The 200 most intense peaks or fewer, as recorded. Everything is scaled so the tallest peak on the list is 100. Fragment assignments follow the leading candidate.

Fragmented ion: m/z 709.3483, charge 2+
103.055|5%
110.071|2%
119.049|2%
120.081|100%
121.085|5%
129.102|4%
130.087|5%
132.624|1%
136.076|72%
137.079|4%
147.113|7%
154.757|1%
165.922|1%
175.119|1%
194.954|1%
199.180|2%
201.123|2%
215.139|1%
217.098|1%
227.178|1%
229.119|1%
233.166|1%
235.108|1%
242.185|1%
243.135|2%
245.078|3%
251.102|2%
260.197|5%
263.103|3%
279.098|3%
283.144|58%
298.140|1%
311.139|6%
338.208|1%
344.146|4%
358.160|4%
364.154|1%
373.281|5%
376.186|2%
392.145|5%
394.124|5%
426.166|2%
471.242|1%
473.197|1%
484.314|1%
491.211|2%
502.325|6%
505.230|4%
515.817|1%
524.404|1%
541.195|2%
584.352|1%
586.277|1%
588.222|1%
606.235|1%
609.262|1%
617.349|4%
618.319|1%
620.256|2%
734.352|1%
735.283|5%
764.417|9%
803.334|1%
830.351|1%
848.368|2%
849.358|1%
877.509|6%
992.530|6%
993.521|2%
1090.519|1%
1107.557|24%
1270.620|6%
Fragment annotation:
120.081,imm F
121.085,imm F 13C
129.102,y1-H2O
130.087,y1-NH3
136.076,imm Y
137.079,imm Y 13C
147.113,y1
199.180,internal-LL-CO
201.123,internal-DL-CO
215.139,internal-EL-CO
227.178,internal-LL
229.119,internal-DL
235.108,internal-FD-CO
242.185,y2-H2O
243.135,internal-EL
245.078,internal-DE
251.102,internal-YD-CO
260.197,y2
263.103,internal-FD
279.098,internal-YD
283.144,a2
311.139,b2
344.146,internal-DDL
358.160,internal-DEL
373.281,y3
376.186,internal-DLF
392.145,internal-FDE
394.124,internal-YDD
426.166,b3
471.242,internal-DELL
484.314,y4-H2O
491.211,internal-DDLF
502.325,y4
505.230,internal-LFDE
541.195,b4
617.349,y5
764.417,y6
877.509,y7
992.530,y8
1107.557,y9
1270.620,y10
First choice: FYDDLFDELLK
Chance of being right: 0.99
Calculated monoisotopic mass: 1416.6813 Da | Precursor mass error: +0.5 ppm | Share of listed intensity explained: 91% | Bonds covered: 10 of 10 | Protein: Aryl-phospho-beta-D-glucosidase BglH (bglH, P40740) | Residues: 108-118 | Measured neutral mass: 1416.682 Da

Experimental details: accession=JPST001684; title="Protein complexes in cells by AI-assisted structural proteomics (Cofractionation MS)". Sample species: Bacillus subtilis subsp. subtilis str. 168. Conditions of this sample: strain: 168. Proteins were subjected to digestion with trypsin. Spectra from Q Exactive.